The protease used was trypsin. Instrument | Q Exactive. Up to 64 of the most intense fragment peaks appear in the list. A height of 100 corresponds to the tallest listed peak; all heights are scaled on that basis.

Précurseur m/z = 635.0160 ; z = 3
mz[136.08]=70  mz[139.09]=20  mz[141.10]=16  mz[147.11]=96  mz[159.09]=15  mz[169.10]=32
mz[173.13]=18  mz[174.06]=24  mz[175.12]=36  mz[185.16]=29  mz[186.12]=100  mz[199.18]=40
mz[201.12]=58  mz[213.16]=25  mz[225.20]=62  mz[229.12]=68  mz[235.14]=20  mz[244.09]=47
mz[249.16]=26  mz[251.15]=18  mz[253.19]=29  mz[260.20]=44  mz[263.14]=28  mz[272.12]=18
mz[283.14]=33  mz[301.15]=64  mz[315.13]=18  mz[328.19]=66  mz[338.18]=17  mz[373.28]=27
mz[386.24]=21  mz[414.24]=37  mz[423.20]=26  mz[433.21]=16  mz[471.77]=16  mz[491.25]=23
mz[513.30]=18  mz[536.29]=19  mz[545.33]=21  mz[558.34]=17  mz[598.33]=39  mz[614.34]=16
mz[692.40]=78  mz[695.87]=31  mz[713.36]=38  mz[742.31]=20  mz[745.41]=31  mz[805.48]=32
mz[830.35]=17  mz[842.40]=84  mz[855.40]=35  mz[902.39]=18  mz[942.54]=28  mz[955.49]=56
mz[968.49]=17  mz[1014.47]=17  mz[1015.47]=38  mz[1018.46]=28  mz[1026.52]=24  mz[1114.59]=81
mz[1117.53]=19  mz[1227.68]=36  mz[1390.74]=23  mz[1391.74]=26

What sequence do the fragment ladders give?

Precursor m/z 635.0160 at 3+ works out to 1902.026 Da neutral mass.

With water plus a proton (19.018) as the starting point, the y ladder from the C-terminus reads:
y1 147.11: +128.09 = K
y2 260.20: +113.09 = L/I
y3 373.28: +113.08 = L/I
y5 545.33: +172.05 = possibly D + G
y6 692.40: +147.07 = F
y7 805.48: +113.08 = L/I
y8 942.54: +137.06 = H
y10 1114.59: +172.05 = possibly D + G
y11 1227.68: +113.09 = L/I
y12 1390.74: +163.06 = Y
Mass difference, last y ion to MH+: 512.29 = a stretch of undetermined residues

b series read N-terminus first; origin at a proton (1.007):
b2 186.12: +185.11 = possibly G + K
b3 301.15: +115.03 = D
b4 414.24: +113.09 = L/I
b5 513.30: +99.06 = V

The steps fix <gap 185.11>DLVYL<gap 172.05>HLF<gap 172.05>LLK, where a mass stands for residues that they leave open. I and L are not distinguished.

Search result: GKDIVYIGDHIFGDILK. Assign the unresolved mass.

Gap 185.11 -> GK (185.116)
Gap 172.05 -> GD (172.048)
Gap 172.05 -> GD (172.048)
The whole peptide comes to 1902.025 Da, against 1902.026 measured.

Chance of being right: 99%
Fragment assignments: 136.08 = Y immonium; 147.11 = y1; 169.10 = b2-NH3; 185.16 = internal-IV-CO; 186.12 = b2; 201.12 = internal-DI-CO; 213.16 = internal-IV; 229.12 = internal-DI; 235.14 = internal-VY-CO; 251.15 = internal-HI; 260.20 = y2; 263.14 = internal-VY; 283.14 = b3-H2O; 301.15 = b3; 328.19 = internal-DIV; 373.28 = y3; 386.24 = a4; 414.24 = b4; 423.20 = internal-IGDH; 433.21 = internal-IFGD; 471.77 = y8++; 491.25 = internal-DIVY; 513.30 = b5; 545.33 = y5; 614.34 = y11++; 692.40 = y6; 695.87 = y12++; 745.41 = y13++; 805.48 = y7; 942.54 = y8; 1114.59 = y10; 1227.68 = y11; 1390.74 = y12; 1391.74 = y12 isotope